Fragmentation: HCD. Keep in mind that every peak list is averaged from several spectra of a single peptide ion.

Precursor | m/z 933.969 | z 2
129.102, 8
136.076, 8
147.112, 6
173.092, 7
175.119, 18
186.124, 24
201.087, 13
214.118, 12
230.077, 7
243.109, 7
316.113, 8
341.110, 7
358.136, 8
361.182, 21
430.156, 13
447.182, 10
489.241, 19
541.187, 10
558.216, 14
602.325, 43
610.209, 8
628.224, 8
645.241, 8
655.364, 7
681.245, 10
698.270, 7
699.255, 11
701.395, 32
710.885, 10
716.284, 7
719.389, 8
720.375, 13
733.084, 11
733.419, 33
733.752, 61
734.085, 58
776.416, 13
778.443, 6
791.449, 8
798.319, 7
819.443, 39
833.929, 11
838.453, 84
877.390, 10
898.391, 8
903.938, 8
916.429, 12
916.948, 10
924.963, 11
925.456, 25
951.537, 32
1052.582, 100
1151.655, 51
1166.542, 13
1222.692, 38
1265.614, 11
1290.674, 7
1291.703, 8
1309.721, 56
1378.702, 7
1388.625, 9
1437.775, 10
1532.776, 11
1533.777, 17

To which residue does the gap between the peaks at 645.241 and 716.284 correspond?
The interval measures 71.043 and matches alanine (A), residue mass 71.037.

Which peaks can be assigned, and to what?
y1 (175.12) | y3 (361.18) | y4 (489.24) | y5 (602.33) | y6 (701.40) | y7 (838.45) | y8 (951.54) | y9 (1052.58) | y10 (1151.66) | y11 (1222.69) | y12 (1309.72) | y12^2 (655.36) | y13 (1437.78) | y13^2 (719.39) | y14^2 (776.42) | y15^2 (833.93) | b2 (201.09) | b3 (316.11) | b4 (430.16) | b5 (558.22) | b6 (645.24) | b7 (716.28) | b11 (1166.54) | b12 (1265.61) | b13 (1378.70) | y12-18 (1291.70) | y13-17^2 (710.89) | b5-17 (541.19) | b6-17 (628.22) | b7-18 (698.27) | b7-17 (699.26) | b8-17 (798.32) | b9-18 (898.39) | a2 (173.09) | precursor-18^2 (924.96) | precursor-17^2 (925.46) | internal-DN (230.08) | internal-NQ (243.11) | internal-DNQ (358.14)

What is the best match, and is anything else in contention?
* AEDNQSAVTIHVLQGER | confident, 99%

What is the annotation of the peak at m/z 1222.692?
What appears at m/z 1222.692 is y11, namely the last 11 residues (AVTIHVLQGER), charge 1+.

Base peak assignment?
m/z 1052.582 = y9; the last 9 residues (TIHVLQGER), charge 1+.

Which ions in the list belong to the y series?
y1, y3, y4, y5, y6, y7, y8, y9, y10, y11, y12, y13, y14 and y15.